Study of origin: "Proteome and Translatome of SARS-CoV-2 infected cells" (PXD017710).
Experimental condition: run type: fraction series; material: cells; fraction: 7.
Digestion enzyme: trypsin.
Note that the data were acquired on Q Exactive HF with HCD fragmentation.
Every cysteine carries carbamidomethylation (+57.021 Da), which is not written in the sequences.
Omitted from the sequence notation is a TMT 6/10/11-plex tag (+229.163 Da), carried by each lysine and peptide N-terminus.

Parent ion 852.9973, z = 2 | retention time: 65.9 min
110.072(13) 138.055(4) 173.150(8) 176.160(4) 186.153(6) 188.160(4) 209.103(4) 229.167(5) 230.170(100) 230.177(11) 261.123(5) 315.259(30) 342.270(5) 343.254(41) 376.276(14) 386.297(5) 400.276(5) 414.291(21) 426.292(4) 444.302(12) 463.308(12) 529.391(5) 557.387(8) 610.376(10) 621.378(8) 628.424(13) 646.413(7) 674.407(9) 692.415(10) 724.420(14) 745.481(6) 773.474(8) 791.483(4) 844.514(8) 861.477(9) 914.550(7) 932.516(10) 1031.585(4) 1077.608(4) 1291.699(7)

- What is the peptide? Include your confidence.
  {"IAPYVAHNFSK": 0.99}

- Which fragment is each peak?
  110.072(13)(immonium H) 138.055(4)(?) 173.150(8)(?) 176.160(4)(?) 186.153(6)(?) 188.160(4)(?) 209.103(4)(int AH) 229.167(5)(?) 230.170(100)(whole tag) 230.177(11)(?) 261.123(5)(int PY) 315.259(30)(a1) 342.270(5)(?) 343.254(41)(b1) 376.276(14)(y1) 386.297(5)(a2) 400.276(5)(?) 414.291(21)(b2) 426.292(4)(?) 444.302(12)(?) 463.308(12)(y2) 529.391(5)(?) 557.387(8)(?) 610.376(10)(y3) 621.378(8)(?) 628.424(13)(?) 646.413(7)(a4) 674.407(9)(b4) 692.415(10)(?) 724.420(14)(y4) 745.481(6)(a5) 773.474(8)(b5) 791.483(4)(?) 844.514(8)(b6) 861.477(9)(y5) 914.550(7)(?) 932.516(10)(y6) 1031.585(4)(y7) 1077.608(4)(b8-H2O) 1291.699(7)(y9)